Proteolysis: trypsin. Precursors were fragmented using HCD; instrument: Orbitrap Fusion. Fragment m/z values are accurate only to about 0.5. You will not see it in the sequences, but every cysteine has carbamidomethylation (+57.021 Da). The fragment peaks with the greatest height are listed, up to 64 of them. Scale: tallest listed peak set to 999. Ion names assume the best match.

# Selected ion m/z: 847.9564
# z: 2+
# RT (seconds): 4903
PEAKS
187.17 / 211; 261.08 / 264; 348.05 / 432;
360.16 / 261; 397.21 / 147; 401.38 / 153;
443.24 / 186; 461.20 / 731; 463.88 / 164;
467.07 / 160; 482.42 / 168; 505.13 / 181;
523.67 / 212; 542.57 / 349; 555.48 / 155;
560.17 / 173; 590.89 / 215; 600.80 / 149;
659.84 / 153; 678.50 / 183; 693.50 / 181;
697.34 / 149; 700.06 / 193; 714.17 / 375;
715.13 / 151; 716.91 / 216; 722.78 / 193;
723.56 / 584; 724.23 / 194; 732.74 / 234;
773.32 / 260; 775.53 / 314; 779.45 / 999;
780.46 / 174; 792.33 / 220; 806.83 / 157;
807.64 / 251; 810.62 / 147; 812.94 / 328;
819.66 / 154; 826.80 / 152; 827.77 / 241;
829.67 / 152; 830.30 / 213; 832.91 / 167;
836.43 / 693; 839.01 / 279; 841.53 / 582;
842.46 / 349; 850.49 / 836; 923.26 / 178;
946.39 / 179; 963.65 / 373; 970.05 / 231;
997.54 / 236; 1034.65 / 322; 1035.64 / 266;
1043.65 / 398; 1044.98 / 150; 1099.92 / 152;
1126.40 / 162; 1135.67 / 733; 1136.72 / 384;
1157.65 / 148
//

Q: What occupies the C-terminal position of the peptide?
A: The residue is lysine (K).

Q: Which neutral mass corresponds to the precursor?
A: A neutral mass of 1693.898 Da follows from (m/z − 1.00728) × 2.

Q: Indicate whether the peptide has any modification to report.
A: Yes, this peptide has oxidation on M3.

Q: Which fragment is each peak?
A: 779.45 y7, 850.49 y8, 963.65 y9, 1034.65 y10, 1135.67 y11, 461.20 b4, 443.24 b4-H2O, 482.42 y4 or y9 2+, 839.01 precursor-H2O 2+, 780.46 y7 M+1, 1035.64 y10 M+1, 1136.72 y11 M+1

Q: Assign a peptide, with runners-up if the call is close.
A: SLM[Oxidation]LVTALAPSIGYDK [99%]

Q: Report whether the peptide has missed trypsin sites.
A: None present.